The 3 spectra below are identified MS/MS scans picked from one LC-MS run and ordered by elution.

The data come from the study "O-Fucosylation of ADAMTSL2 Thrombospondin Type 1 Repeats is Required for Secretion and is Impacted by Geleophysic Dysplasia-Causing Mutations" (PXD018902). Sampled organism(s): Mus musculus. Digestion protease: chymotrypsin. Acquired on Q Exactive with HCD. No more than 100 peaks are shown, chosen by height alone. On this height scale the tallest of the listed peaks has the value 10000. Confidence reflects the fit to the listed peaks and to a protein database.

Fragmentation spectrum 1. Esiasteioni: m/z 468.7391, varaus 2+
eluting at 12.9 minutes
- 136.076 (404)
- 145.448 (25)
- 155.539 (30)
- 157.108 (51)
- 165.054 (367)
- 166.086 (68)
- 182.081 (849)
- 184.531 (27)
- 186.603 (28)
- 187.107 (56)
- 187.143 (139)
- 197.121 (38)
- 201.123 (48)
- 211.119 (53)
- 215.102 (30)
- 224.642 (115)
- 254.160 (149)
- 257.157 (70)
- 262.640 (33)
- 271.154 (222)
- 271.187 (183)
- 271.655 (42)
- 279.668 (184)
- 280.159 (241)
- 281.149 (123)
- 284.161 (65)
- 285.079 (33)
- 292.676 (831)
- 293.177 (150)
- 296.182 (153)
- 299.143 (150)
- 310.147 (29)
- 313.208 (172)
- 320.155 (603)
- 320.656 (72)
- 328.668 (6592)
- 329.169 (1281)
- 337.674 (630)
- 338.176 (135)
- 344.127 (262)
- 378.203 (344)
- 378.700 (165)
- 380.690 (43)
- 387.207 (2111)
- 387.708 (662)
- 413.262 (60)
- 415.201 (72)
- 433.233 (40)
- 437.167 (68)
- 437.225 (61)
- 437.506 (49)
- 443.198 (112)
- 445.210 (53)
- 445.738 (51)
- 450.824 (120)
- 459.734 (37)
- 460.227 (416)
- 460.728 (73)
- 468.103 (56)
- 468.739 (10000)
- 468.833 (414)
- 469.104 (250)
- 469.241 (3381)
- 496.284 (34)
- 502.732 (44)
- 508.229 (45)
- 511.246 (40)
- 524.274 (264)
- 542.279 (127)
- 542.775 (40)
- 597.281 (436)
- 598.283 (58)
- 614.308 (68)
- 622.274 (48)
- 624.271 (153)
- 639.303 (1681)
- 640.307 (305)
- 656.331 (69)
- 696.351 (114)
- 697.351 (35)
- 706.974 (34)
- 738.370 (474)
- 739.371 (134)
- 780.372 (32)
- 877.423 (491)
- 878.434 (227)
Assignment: RRPMDVY, probability 98%
Calculated mass: 935.4647 Da
Error: -1.1 ppm
Residues whose order the peaks leave open: P3-M4
Peak annotations: 182.081 y1 +Y; 281.149 y2 +V; 624.271 y5 +PMD; 780.372 y6 +R; 313.208 b2 +RR; 271.154 b4++ +PM; 656.331 b5 +D; 328.668 b5++; 378.203 b6++ +V; 296.182 b2-NH3; 524.274 b4-NH3; 262.640 b4-NH3++; 639.303 b5-NH3; 320.155 b5-NH3++; 738.370 b6-NH3; 459.734 precursor-H2O++; 460.227 precursor-NH3++; 468.739 precursor++; 187.107 int(DV-CO); 215.102 int(DV); 254.160 int(RP); 344.127 int(PMD); 443.198 int(PMDV); 136.076 immonium Y; 271.655 b4++ isotope; 320.656 b5-NH3++ isotope; 329.169 b5++ isotope; 460.728 precursor-NH3++ isotope; 469.241 precursor++ isotope; 640.307 b5-NH3 isotope; 739.371 b6-NH3 isotope

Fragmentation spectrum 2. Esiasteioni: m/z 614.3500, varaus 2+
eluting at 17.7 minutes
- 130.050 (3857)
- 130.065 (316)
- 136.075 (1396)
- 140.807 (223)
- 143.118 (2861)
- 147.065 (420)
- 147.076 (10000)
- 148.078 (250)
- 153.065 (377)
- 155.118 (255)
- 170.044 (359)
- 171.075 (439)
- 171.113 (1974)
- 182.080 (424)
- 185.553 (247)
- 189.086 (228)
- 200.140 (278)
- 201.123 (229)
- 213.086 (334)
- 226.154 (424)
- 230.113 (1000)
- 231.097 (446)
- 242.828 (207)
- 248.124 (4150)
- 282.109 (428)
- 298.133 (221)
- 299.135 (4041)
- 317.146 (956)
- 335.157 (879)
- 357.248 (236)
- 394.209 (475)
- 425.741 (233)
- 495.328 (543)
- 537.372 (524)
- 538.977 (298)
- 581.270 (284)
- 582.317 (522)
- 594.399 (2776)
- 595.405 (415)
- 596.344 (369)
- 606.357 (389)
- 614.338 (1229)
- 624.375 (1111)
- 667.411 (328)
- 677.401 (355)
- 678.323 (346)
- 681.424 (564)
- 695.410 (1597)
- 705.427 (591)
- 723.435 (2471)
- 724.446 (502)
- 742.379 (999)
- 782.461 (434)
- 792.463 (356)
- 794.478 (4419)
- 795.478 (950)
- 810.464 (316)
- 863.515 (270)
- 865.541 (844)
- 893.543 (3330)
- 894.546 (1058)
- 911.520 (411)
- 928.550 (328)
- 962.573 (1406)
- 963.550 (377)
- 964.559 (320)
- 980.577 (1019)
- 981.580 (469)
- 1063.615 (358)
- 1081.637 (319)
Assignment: AVEGPKLVVSTQ, probability 99%
Calculated mass: 1226.6871 Da
Error: -1.3 ppm
Residues whose order the peaks leave open: A1-V2, G4-K6
Peak annotations: 147.076 y1 +Q; 248.124 y2 +T; 335.157 y3 +S; 928.550 y9; 171.113 b2 +AV; 582.317 b6; 695.410 b7 +L; 794.478 b8 +V; 893.543 b9 +V; 980.577 b10 +S; 1081.637 b11 +T; 130.050 y1-NH3; 230.113 y2-H2O; 231.097 y2-NH3; 317.146 y3-H2O; 911.520 y9-NH3; 677.401 b7-H2O; 962.573 b10-H2O; 963.550 b10-NH3; 1063.615 b11-H2O; 143.118 a2; 667.411 a7; 171.075 int(ST-H2O); 189.086 int(ST); 226.154 int(PK); 537.372 int(PKLVV); 148.078 y1 isotope; 795.478 b8 isotope; 894.546 b9 isotope; 964.559 b10-NH3 isotope; 981.580 b10 isotope

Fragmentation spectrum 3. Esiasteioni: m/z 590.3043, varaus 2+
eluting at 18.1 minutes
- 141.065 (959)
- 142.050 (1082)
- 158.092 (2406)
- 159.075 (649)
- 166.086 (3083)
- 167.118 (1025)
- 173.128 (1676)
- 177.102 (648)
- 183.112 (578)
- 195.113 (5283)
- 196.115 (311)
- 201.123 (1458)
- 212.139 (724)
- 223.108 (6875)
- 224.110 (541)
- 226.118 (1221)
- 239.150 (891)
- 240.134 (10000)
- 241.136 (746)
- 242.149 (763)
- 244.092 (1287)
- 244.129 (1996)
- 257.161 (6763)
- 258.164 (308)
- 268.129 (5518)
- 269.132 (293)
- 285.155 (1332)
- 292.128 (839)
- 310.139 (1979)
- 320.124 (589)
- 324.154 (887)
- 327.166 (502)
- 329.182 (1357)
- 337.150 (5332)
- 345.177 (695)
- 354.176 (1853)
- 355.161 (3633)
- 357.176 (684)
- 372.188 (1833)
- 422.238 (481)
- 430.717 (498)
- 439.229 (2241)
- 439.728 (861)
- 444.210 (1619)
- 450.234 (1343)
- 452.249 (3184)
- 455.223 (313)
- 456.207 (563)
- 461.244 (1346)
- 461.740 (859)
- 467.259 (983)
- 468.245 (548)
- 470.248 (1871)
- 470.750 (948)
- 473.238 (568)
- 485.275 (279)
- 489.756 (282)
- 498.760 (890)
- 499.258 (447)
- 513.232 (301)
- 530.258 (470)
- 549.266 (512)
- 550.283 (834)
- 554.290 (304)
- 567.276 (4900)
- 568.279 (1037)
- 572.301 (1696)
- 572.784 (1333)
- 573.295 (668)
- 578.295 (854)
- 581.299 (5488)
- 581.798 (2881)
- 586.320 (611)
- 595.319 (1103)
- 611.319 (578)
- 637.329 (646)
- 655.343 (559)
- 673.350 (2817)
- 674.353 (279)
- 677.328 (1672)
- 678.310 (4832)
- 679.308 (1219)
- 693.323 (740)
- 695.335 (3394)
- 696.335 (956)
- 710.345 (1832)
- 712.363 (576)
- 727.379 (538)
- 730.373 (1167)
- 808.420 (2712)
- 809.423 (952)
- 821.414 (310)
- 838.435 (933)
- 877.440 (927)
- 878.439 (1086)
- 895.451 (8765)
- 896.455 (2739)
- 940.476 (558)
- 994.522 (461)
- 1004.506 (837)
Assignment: (+57.02)-QVSLQDKTGF, probability 85%
Calculated mass: 1178.5932 Da
Error: +0.8 ppm
Residues whose order the peaks leave open: none
Peak annotations: 166.086 y1 +F; 223.108 y2 +G; 324.154 y3 +T; 452.249 y4 +K; 567.276 y5 +D; 695.335 y6 +Q; 808.420 y7 +L; 895.451 y8 +S; 994.522 y9 +V; 285.155 b2 +(+57.02)-QV; 372.188 b3 +S; 485.275 b4 +L; 549.266 y5-H2O; 677.328 y6-H2O; 678.310 y6-NH3; 877.440 y8-H2O; 439.229 y8-H2O++; 268.129 b2-NH3; 354.176 b3-H2O; 355.161 b3-NH3; 467.259 b4-H2O; 468.245 b4-NH3; 595.319 b5-H2O; 710.345 b6-H2O; 838.435 b7-H2O; 940.476 b8-NH3; 470.248 b8-H2O++; 498.760 b9-H2O++; 158.092 a1; 257.161 a2; 581.299 precursor-H2O++; 141.065 int(TG-H2O); 159.075 int(TG); 173.128 int(SL-CO); 183.112 int(SL-H2O); 201.123 int(SL); 242.149 int(LQ); 244.092 int(QD); 244.129 int(DK); 327.166 int(DKT-H2O); 329.182 int(SLQ); 345.177 int(DKT); 357.176 int(LQD); 444.210 int(SLQD); 473.238 int(QDKT); 224.110 y2 isotope; 258.164 a2 isotope; 269.132 b2-NH3 isotope; 439.728 y8-H2O++ isotope; 470.750 b8-H2O++ isotope; 499.258 b9-H2O++ isotope; 568.279 y5 isotope; 581.798 precursor-H2O++ isotope; 679.308 y6-NH3 isotope; 696.335 y6 isotope; 809.423 y7 isotope; 896.455 y8 isotope